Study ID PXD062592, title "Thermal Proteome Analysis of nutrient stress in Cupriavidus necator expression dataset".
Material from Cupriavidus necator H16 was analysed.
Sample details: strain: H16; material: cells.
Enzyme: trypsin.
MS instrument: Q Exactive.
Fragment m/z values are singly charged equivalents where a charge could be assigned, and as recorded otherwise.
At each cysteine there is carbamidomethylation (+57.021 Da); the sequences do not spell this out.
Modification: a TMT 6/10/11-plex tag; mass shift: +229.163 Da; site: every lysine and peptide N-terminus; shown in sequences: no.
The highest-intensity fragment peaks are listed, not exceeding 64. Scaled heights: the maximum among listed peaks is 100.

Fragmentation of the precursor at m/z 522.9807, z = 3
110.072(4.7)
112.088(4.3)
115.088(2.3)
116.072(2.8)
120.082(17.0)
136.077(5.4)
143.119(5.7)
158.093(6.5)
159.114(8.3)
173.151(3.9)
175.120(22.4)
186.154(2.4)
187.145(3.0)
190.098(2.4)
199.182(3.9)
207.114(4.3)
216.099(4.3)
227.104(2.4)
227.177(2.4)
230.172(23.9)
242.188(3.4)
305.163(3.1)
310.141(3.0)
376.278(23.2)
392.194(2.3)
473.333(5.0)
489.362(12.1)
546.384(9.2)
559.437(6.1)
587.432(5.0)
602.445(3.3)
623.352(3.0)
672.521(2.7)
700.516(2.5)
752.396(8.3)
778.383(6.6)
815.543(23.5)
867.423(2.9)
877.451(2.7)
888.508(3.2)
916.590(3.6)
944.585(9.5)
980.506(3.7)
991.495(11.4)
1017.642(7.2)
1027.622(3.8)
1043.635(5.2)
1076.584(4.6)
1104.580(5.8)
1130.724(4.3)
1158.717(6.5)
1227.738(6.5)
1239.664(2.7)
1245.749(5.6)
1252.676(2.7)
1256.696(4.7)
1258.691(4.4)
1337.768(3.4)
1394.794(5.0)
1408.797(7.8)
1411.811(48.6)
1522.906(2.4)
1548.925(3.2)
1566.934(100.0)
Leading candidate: KLDETISFR [0.99]
Mods: only the fixed ones | Theoretical neutral mass: 1565.9183 Da | Mass error: +1.3 ppm | Explained intensity: 53% | Bond coverage: 7 of 8 | Organism: Cupriavidus necator | Neutral mass: 1565.920 Da | Residues the ladder does not order: T5-I6
Explained peaks:
110.072(4.7) <unassigned>
112.088(4.3) <R-NH3 immonium>
115.088(2.3) <unassigned>
116.072(2.8) <unassigned>
120.082(17.0) <F immonium>
136.077(5.4) <unassigned>
143.119(5.7) <unassigned>
158.093(6.5) <y1-NH3>
159.114(8.3) <unassigned>
173.151(3.9) <unassigned>
175.120(22.4) <y1>
186.154(2.4) <unassigned>
187.145(3.0) <unassigned>
190.098(2.4) <unassigned>
199.182(3.9) <unassigned>
207.114(4.3) <unassigned>
216.099(4.3) <unassigned>
227.104(2.4) <unassigned>
227.177(2.4) <unassigned>
230.172(23.9) <tag ion>
242.188(3.4) <unassigned>
305.163(3.1) <y2-NH3>
310.141(3.0) <unassigned>
376.278(23.2) <unassigned>
392.194(2.3) <y3-NH3>
473.333(5.0) <unassigned>
489.362(12.1) <unassigned>
546.384(9.2) <unassigned>
559.437(6.1) <a1>
587.432(5.0) <b1>
602.445(3.3) <unassigned>
623.352(3.0) <y5>
672.521(2.7) <a2>
700.516(2.5) <b2>
752.396(8.3) <y6>
778.383(6.6) <unassigned>
815.543(23.5) <b3>
867.423(2.9) <y7>
877.451(2.7) <unassigned>
888.508(3.2) <unassigned>
916.590(3.6) <a4>
944.585(9.5) <b4>
980.506(3.7) <y8>
991.495(11.4) <unassigned>
1017.642(7.2) <unassigned>
1027.622(3.8) <b5-H2O>
1043.635(5.2) <unassigned>
1076.584(4.6) <unassigned>
1104.580(5.8) <unassigned>
1130.724(4.3) <a6>
1158.717(6.5) <b6>
1227.738(6.5) <b7-H2O>
1239.664(2.7) <unassigned>
1245.749(5.6) <b7>
1252.676(2.7) <unassigned>
1256.696(4.7) <unassigned>
1258.691(4.4) <unassigned>
1337.768(3.4) <unassigned>
1394.794(5.0) <unassigned>
1408.797(7.8) <unassigned>
1411.811(48.6) <unassigned>
1522.906(2.4) <unassigned>
1548.925(3.2) <unassigned>
1566.934(100.0) <p>